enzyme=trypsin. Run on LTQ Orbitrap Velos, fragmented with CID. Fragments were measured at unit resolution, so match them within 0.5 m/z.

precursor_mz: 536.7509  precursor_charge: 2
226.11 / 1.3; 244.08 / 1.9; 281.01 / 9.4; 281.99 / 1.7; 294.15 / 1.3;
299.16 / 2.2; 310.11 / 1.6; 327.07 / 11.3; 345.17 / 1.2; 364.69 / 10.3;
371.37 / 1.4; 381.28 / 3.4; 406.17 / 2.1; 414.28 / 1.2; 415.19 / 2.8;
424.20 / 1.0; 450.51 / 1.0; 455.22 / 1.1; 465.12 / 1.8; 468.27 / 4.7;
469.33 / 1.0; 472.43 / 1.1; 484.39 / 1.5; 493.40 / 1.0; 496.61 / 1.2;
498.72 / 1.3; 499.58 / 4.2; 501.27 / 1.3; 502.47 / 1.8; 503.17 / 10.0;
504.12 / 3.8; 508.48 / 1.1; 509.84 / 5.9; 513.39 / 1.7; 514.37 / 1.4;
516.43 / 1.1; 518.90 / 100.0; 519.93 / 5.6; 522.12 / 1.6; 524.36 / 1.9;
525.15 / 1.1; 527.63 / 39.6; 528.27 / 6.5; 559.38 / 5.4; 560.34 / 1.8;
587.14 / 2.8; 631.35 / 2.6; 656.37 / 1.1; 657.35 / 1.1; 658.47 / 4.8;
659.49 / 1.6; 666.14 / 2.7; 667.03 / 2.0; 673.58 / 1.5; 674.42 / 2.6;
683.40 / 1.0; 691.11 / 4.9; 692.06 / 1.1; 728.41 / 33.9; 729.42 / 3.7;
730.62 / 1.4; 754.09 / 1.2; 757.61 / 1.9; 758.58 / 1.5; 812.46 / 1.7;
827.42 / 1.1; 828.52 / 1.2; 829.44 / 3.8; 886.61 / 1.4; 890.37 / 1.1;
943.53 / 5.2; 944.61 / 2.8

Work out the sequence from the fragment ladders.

Precursor record: m/z 536.7509 | charge 2+ | neutral mass 1071.487 Da.

Reading from the C-terminal end, the y series starts at water plus a proton (19.018):
y ion 381.28: +362.26 = residues left unassigned
y ion 468.27: +86.99 = S
y ion 631.35: +163.08 = Y
y ion 728.41: +97.06 = P
y ion 829.44: +101.03 = T
y ion 943.53: +114.09 = N
From: last y ion; to: whole peptide (MH+); difference: 128.96 = E

Together the steps give ENTPYS[362.26], with each open stretch written as its mass.

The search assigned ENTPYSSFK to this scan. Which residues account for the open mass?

SFK accounts for the 362.26 gap (calc. 362.195).
Whole peptide: calculated 1071.487 Da, measured 1071.487.

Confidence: 99%
Labelled peaks: b3-H2O (327.07); y6++ (364.69); y3 (381.28); y7++ (415.19); y4 (468.27); y4 M+1 (469.33); precursor-H2O++ (527.63); y5 (631.35); b6-H2O (674.42); y6 (728.41); y6 M+1 (729.42); y7 (829.44); y8 (943.53); y8 M+1 (944.61)